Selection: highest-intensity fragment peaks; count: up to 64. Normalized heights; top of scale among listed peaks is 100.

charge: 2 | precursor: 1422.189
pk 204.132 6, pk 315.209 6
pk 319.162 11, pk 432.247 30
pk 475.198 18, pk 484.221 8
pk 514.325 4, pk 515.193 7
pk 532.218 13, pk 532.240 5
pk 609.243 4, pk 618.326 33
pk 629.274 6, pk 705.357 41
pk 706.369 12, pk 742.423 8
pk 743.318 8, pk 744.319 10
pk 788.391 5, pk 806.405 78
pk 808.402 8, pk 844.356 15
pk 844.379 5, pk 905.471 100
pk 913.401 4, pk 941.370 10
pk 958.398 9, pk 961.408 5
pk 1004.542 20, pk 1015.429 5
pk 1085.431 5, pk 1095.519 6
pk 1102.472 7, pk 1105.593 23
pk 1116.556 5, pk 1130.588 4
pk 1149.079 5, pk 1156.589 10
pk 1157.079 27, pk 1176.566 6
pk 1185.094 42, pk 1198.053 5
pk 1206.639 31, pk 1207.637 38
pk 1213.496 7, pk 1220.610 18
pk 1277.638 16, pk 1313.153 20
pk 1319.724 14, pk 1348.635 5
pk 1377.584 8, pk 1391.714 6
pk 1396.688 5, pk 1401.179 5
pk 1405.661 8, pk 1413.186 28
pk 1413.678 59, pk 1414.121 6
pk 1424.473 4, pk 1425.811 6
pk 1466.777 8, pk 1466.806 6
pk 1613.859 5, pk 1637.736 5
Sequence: SMANAGPNTNGSQFFITTVVTSWLDGK (0.99)
Molecular formula: C125H191N33O41S
Theoretical neutral mass: 2842.3596 Da
Matched intensity: 81%
Bonds covered: 24 of 26
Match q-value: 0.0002
Neutral mass: 2842.363 Da
Termini: one end was not made by the enzyme
Residues the ladder does not order: S1-M2, G26-K27
Annotated peaks:
ion	m/z
y2	204.132
y3	319.162
y4	432.247
y5	618.326
y6	705.357
y7	806.405
y8	905.471
y9	1004.542
y10	1105.593
y11	1206.639
y12	1319.724
y13	1466.777
y14	1613.859
y21^2	1156.589
y22^2	1185.094
y23^2	1220.610
y24^2	1277.638
y25^2	1313.153
b5	475.198
b6	532.218
b7	629.274
b8	743.318
b9	844.356
b10	958.398
b11	1015.429
b12	1102.472
b14	1377.584
b16	1637.736
y7-H2O	788.391
y22-NH3^2	1176.566
b6-NH3	515.193
b10-NH3	941.370
b12-NH3	1085.431
b13-NH3	1213.496
p-H2O^2	1413.186
p-NH3^2	1413.678
y11 iso1	1207.637

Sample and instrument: Sample species: Adineta vaga. The peptides result from digestion with trypsin. Mass spectrometer used: timsTOF Pro.